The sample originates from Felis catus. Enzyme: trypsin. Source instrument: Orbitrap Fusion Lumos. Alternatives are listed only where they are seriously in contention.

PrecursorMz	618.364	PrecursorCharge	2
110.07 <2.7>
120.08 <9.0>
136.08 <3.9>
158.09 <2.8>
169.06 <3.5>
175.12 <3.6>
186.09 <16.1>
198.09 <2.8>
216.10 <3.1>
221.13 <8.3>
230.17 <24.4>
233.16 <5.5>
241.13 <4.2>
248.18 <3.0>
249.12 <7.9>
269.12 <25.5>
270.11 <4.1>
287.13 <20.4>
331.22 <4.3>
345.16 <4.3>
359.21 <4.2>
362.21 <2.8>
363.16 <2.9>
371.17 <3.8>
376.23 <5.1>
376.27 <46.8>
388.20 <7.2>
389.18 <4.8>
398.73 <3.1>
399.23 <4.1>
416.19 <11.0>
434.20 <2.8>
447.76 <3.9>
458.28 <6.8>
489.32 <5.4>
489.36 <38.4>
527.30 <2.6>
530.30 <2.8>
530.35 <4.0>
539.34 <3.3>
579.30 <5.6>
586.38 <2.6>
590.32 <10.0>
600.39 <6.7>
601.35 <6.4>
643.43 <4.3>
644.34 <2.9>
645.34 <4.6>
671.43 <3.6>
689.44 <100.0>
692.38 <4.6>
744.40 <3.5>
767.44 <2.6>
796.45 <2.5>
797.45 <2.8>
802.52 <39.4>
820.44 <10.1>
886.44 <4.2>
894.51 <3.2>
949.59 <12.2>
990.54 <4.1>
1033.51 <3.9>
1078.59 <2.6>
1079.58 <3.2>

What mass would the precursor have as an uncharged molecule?
1234.713 Da [(m/z − 1.00728) × 2].

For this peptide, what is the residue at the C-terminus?
The residue is lysine (K).

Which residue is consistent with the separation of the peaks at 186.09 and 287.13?
The peaks are 101.04 apart, matching threonine (T) with residue mass 101.05.

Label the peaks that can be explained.
376.27: y1 +K(+229.16)
489.36: y2 +L
689.44: y4 +AE
802.52: y5 +I
949.59: y6 +F
186.09: b2 +AN
287.13: b3 +T
434.20: b4 +F
600.39: y3-18
671.43: y4-18
169.06: b2-17
269.12: b3-18
270.11: b3-17
416.19: b4-18
158.09: a2
198.09: NT-18 internal
216.10: NT internal
221.13: TF-28 internal
249.12: TF internal
345.16: NTF-18 internal
362.21: TFI internal
363.16: NTF internal
120.08: immonium F
230.17: intact tag

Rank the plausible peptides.
ANTFIAELK(+229.16) [99%]

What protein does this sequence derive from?
Malate dehydrogenase, mitochondrial (MDH2, K0J107), residues 177 to 185.

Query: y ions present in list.
y1, y2, y4, y5 and y6.

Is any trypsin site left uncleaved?
Zero.